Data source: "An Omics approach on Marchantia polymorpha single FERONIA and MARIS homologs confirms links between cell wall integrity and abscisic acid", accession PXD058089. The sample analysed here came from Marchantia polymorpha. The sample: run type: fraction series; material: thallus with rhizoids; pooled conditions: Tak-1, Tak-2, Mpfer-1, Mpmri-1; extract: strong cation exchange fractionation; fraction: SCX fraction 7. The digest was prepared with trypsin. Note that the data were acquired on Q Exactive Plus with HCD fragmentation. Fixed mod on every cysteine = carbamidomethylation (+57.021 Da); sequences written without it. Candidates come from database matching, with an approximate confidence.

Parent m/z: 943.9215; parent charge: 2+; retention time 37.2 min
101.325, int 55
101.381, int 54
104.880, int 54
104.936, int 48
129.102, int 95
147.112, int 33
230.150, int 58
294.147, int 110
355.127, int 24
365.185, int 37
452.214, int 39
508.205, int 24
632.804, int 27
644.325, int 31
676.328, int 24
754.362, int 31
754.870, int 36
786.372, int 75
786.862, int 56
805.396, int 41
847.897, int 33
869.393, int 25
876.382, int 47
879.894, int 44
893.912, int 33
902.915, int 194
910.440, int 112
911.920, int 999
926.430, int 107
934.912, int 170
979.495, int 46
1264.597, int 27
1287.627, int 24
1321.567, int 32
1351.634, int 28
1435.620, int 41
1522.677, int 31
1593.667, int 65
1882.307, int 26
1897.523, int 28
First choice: EGEGYSPRPGGSFNSAM[Oxidation]K
Est. probability: 0.99
Other possibilities: none in contention
Chemical formula: C79H119N23O29S; Error: +1.0 ppm; Intensity explained: 67%; Organism: Marchantia polymorpha; Observed mass: 1885.828 Da
Matched peaks:
911.920 p-CH4SO++
934.912 p-H2O++
294.147 y2
129.102 y1-H2O
786.372 y15++
1593.667 b16
230.150 y2-CH4SO
876.382 b8
1435.620 b14
452.214 y4
365.185 y3
754.870 y15-CH4SO++ isotope
147.112 y1
1321.567 b13
1522.677 b15
754.362 y15-CH4SO++
644.325 y13-CH4SO++
1351.634 y13
632.804 y12++
1264.597 y12
676.328 y13++
355.127 b4-H2O